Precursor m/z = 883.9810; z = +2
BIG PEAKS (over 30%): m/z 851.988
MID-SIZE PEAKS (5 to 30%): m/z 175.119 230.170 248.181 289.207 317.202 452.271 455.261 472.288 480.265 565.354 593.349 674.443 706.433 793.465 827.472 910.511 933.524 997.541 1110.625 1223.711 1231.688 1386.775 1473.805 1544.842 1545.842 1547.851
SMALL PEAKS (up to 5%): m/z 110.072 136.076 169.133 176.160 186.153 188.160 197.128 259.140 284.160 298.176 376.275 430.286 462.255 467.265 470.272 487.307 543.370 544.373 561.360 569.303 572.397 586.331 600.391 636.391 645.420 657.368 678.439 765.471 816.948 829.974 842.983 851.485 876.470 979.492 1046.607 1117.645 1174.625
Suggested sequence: (tmt)-SYLLSM(ox)GIANPVTR, probability 99%
Mods: a TMT 6/10/11-plex tag on the N-terminus and oxidation on M6 | Formula: C75[13C]4H132N19[15N]O23S | Explained intensity: 74% | Observed mass: 1765.947 Da
Fragment ions: 136.076 = Y immonium, 175.119 = y1, 230.170 = intact tag, 259.140 = y2-NH3, 289.207 = a1, 298.176 = internal PVT, 317.202 = b1, 452.271 = a2, 455.261 = y4-NH3, 462.255 = b2-H2O, 472.288 = y4, 480.265 = b2, 565.354 = a3, 569.303 = y5-NH3, 586.331 = y5, 593.349 = b3, 657.368 = y6, 678.439 = a4, 706.433 = b4, 765.471 = a5, 793.465 = b5, 827.472 = y8, 851.988 = precursor-CH4SO^2, 910.511 = y9-CH4SO, 933.524 = b7-CH4SO, 997.541 = y10-CH4SO, 1046.607 = b8-CH4SO, 1110.625 = y11-CH4SO, 1117.645 = b9-CH4SO, 1174.625 = y11, 1223.711 = y12-CH4SO, 1231.688 = b10-CH4SO, 1386.775 = y13-CH4SO, 1473.805 = b12-H2O

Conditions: The origin of the sample is Equus caballus. Peptides were generated by digestion with trypsin. Spectra were acquired on Q Exactive HF.